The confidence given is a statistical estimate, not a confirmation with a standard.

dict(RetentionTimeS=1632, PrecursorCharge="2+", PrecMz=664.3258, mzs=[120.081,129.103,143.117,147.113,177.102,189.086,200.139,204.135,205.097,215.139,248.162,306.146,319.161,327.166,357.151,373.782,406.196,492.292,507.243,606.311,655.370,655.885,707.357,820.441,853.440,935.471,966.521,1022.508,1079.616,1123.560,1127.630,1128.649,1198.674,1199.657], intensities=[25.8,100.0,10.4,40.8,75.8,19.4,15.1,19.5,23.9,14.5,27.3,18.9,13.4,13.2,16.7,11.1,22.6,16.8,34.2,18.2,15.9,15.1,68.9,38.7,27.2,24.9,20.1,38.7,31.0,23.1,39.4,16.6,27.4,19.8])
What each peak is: 147.11 [y1+], 204.14 [y2+], 319.16 [y3+], 406.20 [y4+], 507.24 [y5+], 606.31 [y6+], 707.36 [y7+], 820.44 [y8+], 935.47 [y9+], 1022.51 [y10+], 1123.56 [y11+], 205.10 [b2+], 306.15 [b3+], 129.10 [y1-H2O+], 177.10 [a2+], 189.09 [internal TS], 215.14 [internal IT], 120.08 [Imm-F]
Interpretation: GFTSDITVTSN(+0.98)GK 98%
Modifications: deamidation on N11
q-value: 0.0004
Measured neutral mass: 1326.637 Da

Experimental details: The digestion used trypsin. These are HCD spectra acquired on LTQ Orbitrap Elite.